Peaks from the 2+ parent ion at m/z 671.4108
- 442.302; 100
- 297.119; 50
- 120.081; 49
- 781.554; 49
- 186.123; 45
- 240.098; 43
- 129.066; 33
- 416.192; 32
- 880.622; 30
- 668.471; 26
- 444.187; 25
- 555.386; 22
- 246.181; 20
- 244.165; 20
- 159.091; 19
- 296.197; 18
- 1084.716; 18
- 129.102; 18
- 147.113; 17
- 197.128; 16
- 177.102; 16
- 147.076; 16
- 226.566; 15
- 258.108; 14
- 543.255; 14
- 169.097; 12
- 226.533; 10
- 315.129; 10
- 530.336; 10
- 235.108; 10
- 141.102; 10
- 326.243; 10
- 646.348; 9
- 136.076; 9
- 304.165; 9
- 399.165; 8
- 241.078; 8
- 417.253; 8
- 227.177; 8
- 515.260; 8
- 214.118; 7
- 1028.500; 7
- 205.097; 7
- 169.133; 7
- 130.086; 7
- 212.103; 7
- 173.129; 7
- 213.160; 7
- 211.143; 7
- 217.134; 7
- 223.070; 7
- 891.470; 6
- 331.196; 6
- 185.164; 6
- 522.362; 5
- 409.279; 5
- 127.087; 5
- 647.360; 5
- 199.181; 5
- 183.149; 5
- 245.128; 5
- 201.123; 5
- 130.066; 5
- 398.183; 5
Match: EQGFVLLLPVVK
ID confidence: 99%
Modified residues: none
Share of listed intensity explained: 64%
Cleavages seen: 9 of 11
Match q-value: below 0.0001
From protein: Uridine kinase (Ferpe_0373, H9UAH0)
Residues: 204-215
Taxon: Fervidobacterium pennivorans
Peptide ends: one end was not made by the enzyme
Fragment ions: 147.113: y1 +K, 246.181: y2 +V, 442.302: y4 +PV, 555.386: y5 +L, 668.471: y6 +L, 781.554: y7 +L, 880.622: y8 +V, 1084.716: y10 +GF, 258.108: b2 +EQ, 315.129: b3 +G, 129.102: y1-18, 130.086: y1-17, 240.098: b2-18, 241.078: b2-17, 297.119: b3-18, 444.187: b4-18, 543.255: b5-18, 169.133: int(PV-28), 177.102: int(GF-28), 183.149: int(LP-28), 185.164: int(VL-28), 197.128: int(PV), 199.181: int(LL-28), 205.097: int(GF), 211.143: int(LP), 213.160: int(VL), 227.177: int(LL), 296.197: int(PVV), 304.165: int(GFV), 326.243: int(VLL), 409.279: int(LPVV), 120.081: F immonium

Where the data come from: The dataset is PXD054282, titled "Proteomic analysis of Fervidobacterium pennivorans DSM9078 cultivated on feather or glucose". The sample derives from Fervidobacterium pennivorans DSM 9078. Sample details: strain: DSM 9078; genome: CP003260. The protein sample was treated with trypsin for digestion. MS/MS acquired on Orbitrap Exploris 480.